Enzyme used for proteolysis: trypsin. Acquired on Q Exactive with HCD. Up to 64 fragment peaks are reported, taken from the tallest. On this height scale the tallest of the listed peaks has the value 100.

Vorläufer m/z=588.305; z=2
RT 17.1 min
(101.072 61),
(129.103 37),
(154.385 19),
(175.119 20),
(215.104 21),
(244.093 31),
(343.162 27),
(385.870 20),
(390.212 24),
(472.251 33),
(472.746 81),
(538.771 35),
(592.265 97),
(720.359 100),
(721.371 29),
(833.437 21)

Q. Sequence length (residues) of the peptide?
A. The peptide is 10 residues long.

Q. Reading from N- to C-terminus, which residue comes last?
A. Arginine (R).

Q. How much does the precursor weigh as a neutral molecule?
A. 1174.595 Da = 2 × (m/z − 1.00728).

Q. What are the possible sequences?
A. VDQLKSDQSR
Confidence: 0.99

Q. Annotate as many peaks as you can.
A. y6 (720.36), y5 (592.27), y8-NH3^2+ (472.75), imm Q (101.07), y9^2+ (538.77), y8-H2O^2+ (472.25), int. DQ (244.09), b3 (343.16), y3 (390.21), y7 (833.44), b2 (215.10), y1 (175.12)

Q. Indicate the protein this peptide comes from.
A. Keratin, type II cytoskeletal 1 (KRT1, P04264, Homo sapiens), residues 242 to 251.

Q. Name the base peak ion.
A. The ion y6 accounts for m/z 720.359: the last 6 residues (KSDQSR), charge 1+.